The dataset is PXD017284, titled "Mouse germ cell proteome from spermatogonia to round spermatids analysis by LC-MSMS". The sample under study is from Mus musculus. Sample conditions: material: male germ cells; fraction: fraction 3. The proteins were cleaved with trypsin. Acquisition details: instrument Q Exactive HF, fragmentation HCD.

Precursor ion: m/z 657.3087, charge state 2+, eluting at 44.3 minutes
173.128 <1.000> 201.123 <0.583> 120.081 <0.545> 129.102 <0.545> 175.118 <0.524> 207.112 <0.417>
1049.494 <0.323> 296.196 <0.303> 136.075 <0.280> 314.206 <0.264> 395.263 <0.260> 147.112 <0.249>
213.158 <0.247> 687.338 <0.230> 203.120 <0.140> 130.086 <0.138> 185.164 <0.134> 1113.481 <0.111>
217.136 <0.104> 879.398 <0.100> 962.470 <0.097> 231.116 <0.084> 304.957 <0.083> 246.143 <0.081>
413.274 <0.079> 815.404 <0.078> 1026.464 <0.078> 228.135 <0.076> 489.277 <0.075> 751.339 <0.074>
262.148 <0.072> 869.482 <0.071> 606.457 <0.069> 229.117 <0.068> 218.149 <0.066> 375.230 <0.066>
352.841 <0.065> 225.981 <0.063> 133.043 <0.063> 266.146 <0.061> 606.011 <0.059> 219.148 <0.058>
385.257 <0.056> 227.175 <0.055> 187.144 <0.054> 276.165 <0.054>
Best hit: SLSFQDM[+15.9949]NLSR 0.99
Formula: C54H88N16O20S
Monoisotopic mass: 1312.6082 Da
Precursor error: -4.0 ppm
Organism: Mus musculus
Measured neutral mass: 1312.603 Da
Identified fragments: {"a(2)": 173.128, "b(2)": 201.123, "Imm-F": 120.081, "y(1)": 175.118, "y(9)-CH4SO": 1049.494, "y(6)-CH4SO": 687.338, "y(7)": 879.398, "y(8)-CH4SO": 962.470, "y(8)": 1026.464, "y(4)": 489.277, "y(6)": 751.339, "y(2)": 262.148, "y(3)": 375.230}